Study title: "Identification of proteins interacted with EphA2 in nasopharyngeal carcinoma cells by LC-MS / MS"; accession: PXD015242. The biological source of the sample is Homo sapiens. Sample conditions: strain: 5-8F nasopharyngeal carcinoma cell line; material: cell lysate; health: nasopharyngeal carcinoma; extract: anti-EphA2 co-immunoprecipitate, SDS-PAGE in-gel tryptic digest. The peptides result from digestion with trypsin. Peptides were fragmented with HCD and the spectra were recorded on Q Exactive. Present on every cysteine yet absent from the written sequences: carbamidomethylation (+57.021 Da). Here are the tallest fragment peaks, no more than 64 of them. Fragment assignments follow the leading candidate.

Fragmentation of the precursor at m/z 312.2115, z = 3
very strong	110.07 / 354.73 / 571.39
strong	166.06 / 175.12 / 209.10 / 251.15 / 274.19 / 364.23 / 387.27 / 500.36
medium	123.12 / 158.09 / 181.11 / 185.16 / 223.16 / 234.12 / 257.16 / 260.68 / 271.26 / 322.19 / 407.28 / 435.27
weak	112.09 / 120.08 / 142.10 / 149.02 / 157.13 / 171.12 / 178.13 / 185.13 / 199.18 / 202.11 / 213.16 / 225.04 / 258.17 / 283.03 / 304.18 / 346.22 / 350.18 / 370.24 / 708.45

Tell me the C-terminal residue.
Arginine, R.

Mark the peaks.
immonium H = 110.07, immonium R-NH3 = 112.09, int AI-CO = 157.13, y1-NH3 = 158.09, y1 = 175.12, int HA-CO = 181.11, int AI = 185.13, int LV-CO = 185.16, a2 = 199.18, int HA = 209.10, int LV = 213.16, int IH-CO = 223.16, int IH = 251.15, y2-NH3 = 257.16, y2 = 274.19, int IHA = 322.19, b3-H2O = 346.22, y6²⁺ = 354.73, b3 = 364.23, y3-NH3 = 370.24, y3 = 387.27, a4 = 407.28, b4 = 435.27, y4 = 500.36, y5 = 571.39, y6 = 708.45

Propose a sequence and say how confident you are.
{"LIHAILVR": 0.99}

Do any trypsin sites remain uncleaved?
None present.

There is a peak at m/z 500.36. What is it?
The ion observed at m/z 500.36 is y4. It represents the last 4 residues (ILVR), charge 1+.